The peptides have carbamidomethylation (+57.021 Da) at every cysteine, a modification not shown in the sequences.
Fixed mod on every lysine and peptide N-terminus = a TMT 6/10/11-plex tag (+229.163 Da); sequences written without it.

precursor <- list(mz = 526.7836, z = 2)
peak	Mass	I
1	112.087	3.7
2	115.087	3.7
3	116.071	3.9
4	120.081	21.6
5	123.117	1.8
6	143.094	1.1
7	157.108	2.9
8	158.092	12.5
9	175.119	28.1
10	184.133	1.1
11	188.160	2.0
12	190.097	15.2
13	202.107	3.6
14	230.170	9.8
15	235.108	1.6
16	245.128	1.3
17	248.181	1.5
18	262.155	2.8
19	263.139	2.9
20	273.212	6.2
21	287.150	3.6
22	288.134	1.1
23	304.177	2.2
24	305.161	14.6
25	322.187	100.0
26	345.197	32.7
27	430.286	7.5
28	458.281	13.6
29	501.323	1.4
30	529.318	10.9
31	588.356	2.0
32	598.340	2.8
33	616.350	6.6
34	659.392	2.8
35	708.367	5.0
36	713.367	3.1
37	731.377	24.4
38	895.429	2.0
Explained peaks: imm R-NH3 112.087; imm F 120.081; y1-H2O 157.108; y1-NH3 158.092; y1 175.119; tag ion 230.170; y2-H2O 304.177; y2-NH3 305.161; y2 322.187; b1 345.197; a2 430.286; b2 458.281; a3 501.323; b3 529.318; a4 588.356; b4-H2O 598.340; b4 616.350; y6 708.367; b5-H2O 713.367; b5 731.377
Top candidate: DIASDFR - very high
Mods: only the fixed ones | Chemical formula: C43[13C]4H74N11[15N]O15 | Intensity explained: 84% | Bond coverage: 6 of 6 | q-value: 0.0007 | Source protein: Nebulin-related-anchoring protein (Nrap, Q80XB4) | Position in protein: 1541-1547 | Order not fixed by the main ion series: none

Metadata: The sample was sourced from Mus musculus. The sample: strain: C57BL/6 background; material: tibialis anterior muscle; health: mixed: healthy and Duchenne muscular dystrophy models; time: 16 weeks of age; multiplexed genotypes: wild type, mdx, mdx52 (3 mice each); fraction: IEF fraction 20. For digestion, trypsin was used. These are HCD spectra acquired on Q Exactive.